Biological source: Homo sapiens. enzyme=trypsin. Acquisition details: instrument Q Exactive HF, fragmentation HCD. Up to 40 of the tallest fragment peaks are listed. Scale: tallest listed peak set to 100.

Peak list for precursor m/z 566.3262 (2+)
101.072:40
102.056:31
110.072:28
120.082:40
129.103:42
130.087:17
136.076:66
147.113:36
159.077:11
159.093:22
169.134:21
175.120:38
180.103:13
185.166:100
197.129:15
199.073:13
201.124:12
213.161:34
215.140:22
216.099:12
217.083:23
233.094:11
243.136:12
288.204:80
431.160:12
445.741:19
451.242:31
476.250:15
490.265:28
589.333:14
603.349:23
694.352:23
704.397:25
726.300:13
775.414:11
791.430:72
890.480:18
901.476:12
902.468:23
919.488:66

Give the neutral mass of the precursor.
The neutral mass is 1130.638 Da, from (m/z − 1.00728) × 2.

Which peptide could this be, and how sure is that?
LVQSTLSDLR
Estimated probability: 99%
Other contenders: none

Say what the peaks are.
m/z 175.12: y1 +R
m/z 288.20: y2 +L
m/z 490.27: y4 +SD
m/z 603.35: y5 +L
m/z 704.40: y6 +T
m/z 791.43: y7 +S
m/z 919.49: y8 +Q
m/z 213.16: b2 +LV
m/z 901.48: y8-18
m/z 902.47: y8-17
m/z 451.24: y8-18^2+
m/z 185.17: a2
m/z 197.13: internal TL-18
m/z 201.12: internal LS
m/z 215.14: internal TL
m/z 216.10: internal QS
m/z 101.07: Imm-Q

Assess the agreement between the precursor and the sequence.
That is an error of +7.3 ppm, since the calculated m/z is 566.3220.

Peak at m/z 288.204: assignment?
m/z 288.204: y2, the last 2 residues (LR), charge 1+.

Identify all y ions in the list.
y1, y2, y4, y5, y6, y7 and y8.

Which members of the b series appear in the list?
b2.